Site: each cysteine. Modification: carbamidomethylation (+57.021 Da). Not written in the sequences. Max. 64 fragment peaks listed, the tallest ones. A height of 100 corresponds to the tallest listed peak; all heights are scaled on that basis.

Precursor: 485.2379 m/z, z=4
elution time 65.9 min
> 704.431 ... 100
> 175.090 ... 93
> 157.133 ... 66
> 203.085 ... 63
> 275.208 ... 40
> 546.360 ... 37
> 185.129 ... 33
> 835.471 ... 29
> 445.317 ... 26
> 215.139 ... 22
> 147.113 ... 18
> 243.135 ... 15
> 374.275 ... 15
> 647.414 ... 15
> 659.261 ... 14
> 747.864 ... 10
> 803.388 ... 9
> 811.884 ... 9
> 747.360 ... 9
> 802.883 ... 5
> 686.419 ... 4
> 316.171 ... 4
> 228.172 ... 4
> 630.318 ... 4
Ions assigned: 147.11 y1; 275.21 y2; 374.28 y3; 445.32 y4; 546.36 y5; 647.41 y6; 704.43 y7; 835.47 y8; 747.36 y14++; 811.88 y15++; 203.09 b2; 316.17 b3; 630.32 b6; 686.42 y7-H2O; 802.88 y15-H2O++; 175.09 a2; 157.13 internal AL-CO; 185.13 internal AL; 215.14 internal LE-CO; 228.17 internal VK; 243.14 internal LE; 747.86 y14++ 13C
Shortlist:
  MALEGKDDNEMGTTAVKK: confident, 99%
Chemical formula: C79H136N22O30S2 | Monoisotopic mass: 1936.9234 Da | Intensity explained: 96% | Cleavages seen: 12 of 17 | Neutral mass: 1936.922 Da | Order taken from the database: M1-A2, G5-K6, D7-E10

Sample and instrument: The sample was sourced from Pseudomonas putida KT2440. Sample conditions: strain: PaW85 (KT2440 isogenic); material: whole cells; genotype: truA deletion; medium: M9 glucose + casamino acids; time: mid-log phase. The protease used was trypsin. The instrument used was LTQ Orbitrap XL.